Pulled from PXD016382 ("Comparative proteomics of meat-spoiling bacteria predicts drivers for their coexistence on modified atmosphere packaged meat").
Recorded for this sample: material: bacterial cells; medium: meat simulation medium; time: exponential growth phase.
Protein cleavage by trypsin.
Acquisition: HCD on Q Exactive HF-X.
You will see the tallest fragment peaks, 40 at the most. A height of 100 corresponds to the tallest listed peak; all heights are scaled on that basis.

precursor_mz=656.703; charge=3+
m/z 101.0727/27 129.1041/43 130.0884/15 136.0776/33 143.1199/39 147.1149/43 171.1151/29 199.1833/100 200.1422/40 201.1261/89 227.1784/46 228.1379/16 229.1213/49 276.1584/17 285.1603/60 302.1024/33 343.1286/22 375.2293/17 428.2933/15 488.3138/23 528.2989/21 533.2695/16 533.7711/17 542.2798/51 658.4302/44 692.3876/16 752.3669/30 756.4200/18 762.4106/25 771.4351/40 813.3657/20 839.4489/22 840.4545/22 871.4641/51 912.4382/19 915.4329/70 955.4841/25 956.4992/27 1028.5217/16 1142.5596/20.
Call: ILTEQALNEGKPAN(deam)IVEK
Est. probability: 85%
Alternative assignments: none found
Chemical formula: C86H146N22O30 | Explained intensity: 34% | Bonds covered: 8 of 17 | From protein: Elongation factor Ts (tsf, A0AAW9JZS4) | Residues: 208-225 | Observed mass: 1967.087 Da | Order not fixed by the main ion series: T3-E4, A6-K11, P12-N14
Peak identities:
- 101.0727: immonium Q
- 129.1041: y1-H2O
- 130.0884: y1-NH3
- 147.1149: y1
- 199.1833: a2
- 227.1784: b2
- 276.1584: y2
- 375.2293: y3
- 488.3138: y4
- 692.3876: y13²⁺
- 756.4200: y14²⁺
- 771.4351: y7
- 871.4641: y16²⁺